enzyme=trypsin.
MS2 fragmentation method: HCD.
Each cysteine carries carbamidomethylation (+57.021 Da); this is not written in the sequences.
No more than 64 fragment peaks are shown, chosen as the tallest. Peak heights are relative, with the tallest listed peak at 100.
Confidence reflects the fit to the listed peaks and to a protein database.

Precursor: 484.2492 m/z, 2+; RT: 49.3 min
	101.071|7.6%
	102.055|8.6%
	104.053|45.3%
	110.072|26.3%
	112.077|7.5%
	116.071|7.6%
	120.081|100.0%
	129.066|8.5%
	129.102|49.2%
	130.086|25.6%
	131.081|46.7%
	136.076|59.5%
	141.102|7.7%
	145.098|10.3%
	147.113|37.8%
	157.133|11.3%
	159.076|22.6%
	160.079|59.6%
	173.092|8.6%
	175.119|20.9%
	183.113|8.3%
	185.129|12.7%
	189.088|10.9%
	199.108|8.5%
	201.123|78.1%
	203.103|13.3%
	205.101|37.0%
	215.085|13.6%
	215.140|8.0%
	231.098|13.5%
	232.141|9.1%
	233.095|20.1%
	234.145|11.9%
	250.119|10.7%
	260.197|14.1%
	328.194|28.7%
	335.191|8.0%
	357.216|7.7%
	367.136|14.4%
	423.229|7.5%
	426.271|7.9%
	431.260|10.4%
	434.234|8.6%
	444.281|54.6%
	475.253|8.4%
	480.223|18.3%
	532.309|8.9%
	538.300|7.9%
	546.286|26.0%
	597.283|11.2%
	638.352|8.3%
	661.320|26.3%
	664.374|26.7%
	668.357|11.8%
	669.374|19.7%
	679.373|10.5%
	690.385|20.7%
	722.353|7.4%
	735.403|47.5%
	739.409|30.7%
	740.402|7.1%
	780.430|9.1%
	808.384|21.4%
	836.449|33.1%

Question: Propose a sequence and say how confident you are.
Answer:
#1 MTAGYPTVK (confidence 0.99)

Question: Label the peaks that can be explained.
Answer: 104.053 (imm M), 129.102 (y1-H2O+), 130.086 (y1-NH3+), 136.076 (imm Y), 147.113 (y1+), 205.101 (a2+), 215.085 (b2-H2O+), 233.095 (b2+), 426.271 (y4-H2O+), 444.281 (y4+), 735.403 (y7+), 836.449 (y8+)

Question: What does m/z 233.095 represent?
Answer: The peak at m/z 233.095 is b2+: the first 2 residues (MT), charge 1+.

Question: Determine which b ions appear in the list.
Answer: b2.